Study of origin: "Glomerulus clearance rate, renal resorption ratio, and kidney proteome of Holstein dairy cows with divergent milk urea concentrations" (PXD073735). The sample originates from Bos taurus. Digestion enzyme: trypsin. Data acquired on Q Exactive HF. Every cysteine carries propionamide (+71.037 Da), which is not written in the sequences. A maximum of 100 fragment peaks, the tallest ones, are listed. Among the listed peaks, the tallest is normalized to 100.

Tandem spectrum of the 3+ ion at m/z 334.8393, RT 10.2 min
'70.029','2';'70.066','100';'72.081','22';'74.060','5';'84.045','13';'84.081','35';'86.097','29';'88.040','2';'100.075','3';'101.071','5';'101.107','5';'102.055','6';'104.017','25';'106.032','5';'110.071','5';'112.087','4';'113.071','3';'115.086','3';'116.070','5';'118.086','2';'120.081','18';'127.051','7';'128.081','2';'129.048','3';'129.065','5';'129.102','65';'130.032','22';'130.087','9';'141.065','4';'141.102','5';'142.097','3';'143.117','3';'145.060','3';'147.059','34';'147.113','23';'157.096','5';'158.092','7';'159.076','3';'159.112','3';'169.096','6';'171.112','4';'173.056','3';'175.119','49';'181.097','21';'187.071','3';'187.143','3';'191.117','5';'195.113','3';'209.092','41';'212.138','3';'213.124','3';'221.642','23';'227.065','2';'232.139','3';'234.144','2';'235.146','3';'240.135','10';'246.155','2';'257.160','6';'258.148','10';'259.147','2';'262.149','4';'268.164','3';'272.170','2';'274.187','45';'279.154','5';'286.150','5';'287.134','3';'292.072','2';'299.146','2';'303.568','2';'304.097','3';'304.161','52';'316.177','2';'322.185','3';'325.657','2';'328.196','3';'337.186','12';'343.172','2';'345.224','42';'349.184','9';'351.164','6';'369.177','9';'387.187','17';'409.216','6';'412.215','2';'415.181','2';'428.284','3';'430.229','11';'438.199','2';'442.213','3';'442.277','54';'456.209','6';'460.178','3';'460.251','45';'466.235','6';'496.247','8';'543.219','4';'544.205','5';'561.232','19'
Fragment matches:
175.119 → y1
274.187 → y2
345.224 → y3
442.277 → y4
221.642 → y4(2+)
258.148 → b2
387.187 → b3
561.232 → b4
158.092 → y1-17
257.160 → y2-17
328.196 → y3-17
240.135 → b2-18
369.177 → b3-18
543.219 → b4-18
544.205 → b4-17
101.107 → a1
268.164 → internal-PAV
442.213 → internal-CPAV
70.066 → imm P
72.081 → imm V
84.045 → imm E-18
84.081 → imm K-17
102.055 → imm E
112.087 → imm R-17
Ranking:
  KEECPAVR, probability 0.99
Molecular formula: C41H71N13O14S
Calculated monoisotopic mass: 1001.4964 Da
Precursor mass error: -0.3 ppm
Intensity explained: 44%
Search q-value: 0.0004
From protein: Protein disulfide-isomerase (P4HB, P05307)
Location: 311-318